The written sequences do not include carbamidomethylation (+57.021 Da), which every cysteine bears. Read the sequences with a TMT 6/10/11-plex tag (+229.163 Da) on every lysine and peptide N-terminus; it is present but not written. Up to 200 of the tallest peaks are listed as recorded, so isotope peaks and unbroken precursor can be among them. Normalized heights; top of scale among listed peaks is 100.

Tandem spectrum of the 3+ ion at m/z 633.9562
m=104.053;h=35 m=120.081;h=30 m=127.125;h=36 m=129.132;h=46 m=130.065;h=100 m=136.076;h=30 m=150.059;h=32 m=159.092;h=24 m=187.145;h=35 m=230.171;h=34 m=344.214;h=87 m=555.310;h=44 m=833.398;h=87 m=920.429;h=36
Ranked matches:
* NPNYDSWTIDSDIM: 0.90
Precursor error: -4.8 ppm
Explained intensity: 75%
Cleavages seen: 5 of 13
Neutral mass: 1898.847 Da
Termini: one end was not made by the enzyme
Residues whose order the peaks leave open: P2-N3, Y4-D5, W7-I13
Assignments:
150.059  y1
344.214  b1
555.310  b3
833.398  b5
920.429  b6
104.053  immonium M
136.076  immonium Y
159.092  immonium W
230.171  tag ion
127.125  reporter
129.132  reporter

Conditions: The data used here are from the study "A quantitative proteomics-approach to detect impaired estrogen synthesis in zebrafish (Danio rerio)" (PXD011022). The sample originates from Danio rerio. Experimental condition: material: liver; time: 21 days exposure. Enzyme: trypsin. The peptides were measured on Q Exactive.